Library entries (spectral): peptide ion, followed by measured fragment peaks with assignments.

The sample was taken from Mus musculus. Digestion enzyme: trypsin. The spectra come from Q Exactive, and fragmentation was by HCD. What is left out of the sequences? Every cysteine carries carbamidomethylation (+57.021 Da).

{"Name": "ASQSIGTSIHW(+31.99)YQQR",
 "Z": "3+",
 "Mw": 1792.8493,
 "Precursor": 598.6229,
 "mz_values": [187.1437, 206.4229, 136.0754, 175.1185, 173.1281, 812.3677, 949.4238, 734.3506, 790.8929, 215.1388, 654.3101, 201.1227, 206.4338, 129.1020, 206.4088, 206.4427, 216.0976, 795.3397, 302.8773, 594.2973, 206.4509, 1149.5411, 251.1023, 701.3561, 1062.5149, 159.0761, 652.8191, 356.1557, 198.0869, 727.3700, 206.4594, 1307.6095, 503.2945, 710.8516, 431.2356, 475.2141, 387.1974, 412.2913, 130.0859, 645.3029, 249.1590, 131.0811, 158.0917, 303.1770, 809.8868, 228.0971, 269.1238, 130.0647, 169.0964, 604.3417, 141.0654, 199.0713, 625.7987, 390.2084, 1293.5757, 630.3201, 370.1727, 1498.3210, 575.2776, 199.1799, 200.0914, 887.4952, 789.8999, 687.7258],
 "intensity_values": [100, 76, 75, 66, 51, 46, 42, 39, 34, 34, 31, 26, 26, 25, 24, 23, 20, 18, 18, 16, 16, 15, 15, 15, 15, 15, 15, 14, 14, 14, 14, 13, 13, 13, 12, 12, 12, 12, 12, 12, 12, 12, 11, 11, 11, 11, 10, 10, 10, 10, 9, 9, 9, 9, 9, 9, 9, 9, 9, 9, 8, 8, 8, 7],
 "label": ["", "", "Y immonium", "y(1)+", "", "y(5)+", "y(6)+", "", "", "", "y(10)++", "", "", "", "", "", "", "y(5)-NH3+", "", "y(4)+", "", "y(8)+", "", "", "y(7)+", "b(2)+", "", "b(4)-H2O+", "", "", "", "y(10)+", "", "y(11)++", "y(3)+", "y(6)++", "", "", "", "y(10)-H2O++", "", "a(2)+", "y(1)-NH3+", "y(2)+", "y(13)-NH3++", "", "b(3)-H2O+", "", "", "", "b(2)-H2O+", "", "y(9)++", "", "", "", "", "", "y(8)++", "", "", "", "", ""]}
Confidence: fairly high, 90%

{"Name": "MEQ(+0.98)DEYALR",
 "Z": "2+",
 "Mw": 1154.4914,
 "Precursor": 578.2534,
 "mz_values": [86.0966, 104.0528, 233.0945, 895.4147, 205.1917, 175.1183, 136.0753, 205.2040, 188.0733, 261.0896, 84.0810, 766.3701, 1024.4559, 651.3434, 129.1019, 110.0712, 120.0805, 522.3058, 359.2393, 104.1068, 84.0446, 157.0602, 251.1015, 130.0860, 102.0549, 288.2013, 241.0809, 302.8838, 147.1121, 170.0625, 101.0708, 877.4047, 692.2983, 215.1379, 356.1072, 213.0860, 158.0917, 199.0706, 87.0555, 127.0862, 271.1750, 140.0696, 839.3691, 683.3898, 115.0864, 1006.4399, 390.1316, 88.0395, 157.1330, 379.1226, 159.1125, 411.2526, 342.2117, 167.0809, 132.1016, 280.2951, 524.2260, 112.0868, 411.2110, 411.2835, 227.0647, 202.0820, 171.1487, 456.2324],
 "intensity_values": [100, 87, 87, 86, 83, 79, 77, 64, 56, 48, 47, 44, 42, 42, 42, 36, 36, 36, 30, 28, 28, 25, 24, 23, 23, 23, 23, 22, 20, 19, 18, 17, 14, 13, 13, 12, 12, 12, 12, 12, 11, 11, 11, 11, 10, 10, 10, 10, 10, 10, 9, 9, 9, 9, 9, 9, 8, 8, 8, 8, 8, 8, 8, 8],
 "label": ["L/I immonium", "M immonium", "a(2)+", "y(7)+", "", "y(1)+", "Y immonium", "", "", "b(2)+", "", "y(6)+", "y(8)+", "y(5)+", "", "", "", "y(4)+", "y(3)+", "", "E-H2O immonium", "", "", "", "E immonium", "y(2)+", "", "", "", "", "", "y(7)-H2O+", "", "", "", "", "y(1)-NH3+", "", "", "", "y(2)-NH3+", "", "", "", "", "y(8)-H2O+", "b(3)+", "D immonium", "", "", "", "", "y(3)-NH3+", "", "", "", "", "R-NH3 immonium", "", "", "", "", "", ""]}
Confidence: high, 99%